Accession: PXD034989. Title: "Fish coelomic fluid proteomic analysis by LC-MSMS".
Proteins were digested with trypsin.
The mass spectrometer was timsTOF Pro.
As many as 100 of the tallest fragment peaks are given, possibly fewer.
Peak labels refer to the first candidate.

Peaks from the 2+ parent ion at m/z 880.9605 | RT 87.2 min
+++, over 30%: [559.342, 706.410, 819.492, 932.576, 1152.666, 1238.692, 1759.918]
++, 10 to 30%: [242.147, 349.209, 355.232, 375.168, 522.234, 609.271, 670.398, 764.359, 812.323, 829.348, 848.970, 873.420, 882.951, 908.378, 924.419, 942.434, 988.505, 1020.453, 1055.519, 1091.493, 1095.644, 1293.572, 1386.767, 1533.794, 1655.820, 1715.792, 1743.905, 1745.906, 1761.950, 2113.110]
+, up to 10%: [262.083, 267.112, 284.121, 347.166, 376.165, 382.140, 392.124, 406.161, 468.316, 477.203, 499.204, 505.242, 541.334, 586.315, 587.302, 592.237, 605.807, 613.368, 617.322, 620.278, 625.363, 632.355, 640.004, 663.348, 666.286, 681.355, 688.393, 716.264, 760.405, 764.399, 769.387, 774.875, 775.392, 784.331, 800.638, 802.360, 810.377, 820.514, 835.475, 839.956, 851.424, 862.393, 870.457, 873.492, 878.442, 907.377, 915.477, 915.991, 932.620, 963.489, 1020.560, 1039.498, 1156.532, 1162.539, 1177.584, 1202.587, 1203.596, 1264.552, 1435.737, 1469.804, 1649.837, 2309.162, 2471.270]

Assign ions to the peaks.
mz,ion
349.209,y3 +TTK
559.342,y5 +PI
706.410,y6 +F
819.492,y7 +L
932.576,y8 +L
1095.644,y9 +Y
1152.666,y10 +G
1386.767,y12 +FS
1533.794,y13 +M(+15.99)
375.168,b3 +INM(+15.99)
522.234,b4 +F
609.271,b5 +S
666.286,b6 +G
829.348,b7 +Y
942.434,b8 +L
1055.519,b9 +L
1202.587,b10 +F
541.334,y5-H2O
688.393,y6-H2O
1469.804,y13-CH4SO
592.237,b5-NH3
812.323,b7-NH3
878.442,b8-CH4SO
924.419,b8-H2O
848.970,p-CH4SO++
382.140,int M(+15.99)FS
1203.596,b10 iso1

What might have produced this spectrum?
1. INM(+15.99)FSGYLLFPITTK 0.90

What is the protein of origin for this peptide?
Precerebellin-like protein (CBLNL, Q9PT14, Oncorhynchus mykiss), residues 168 to 182.

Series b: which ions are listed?
b3, b4, b5, b6, b7, b8, b9 and b10.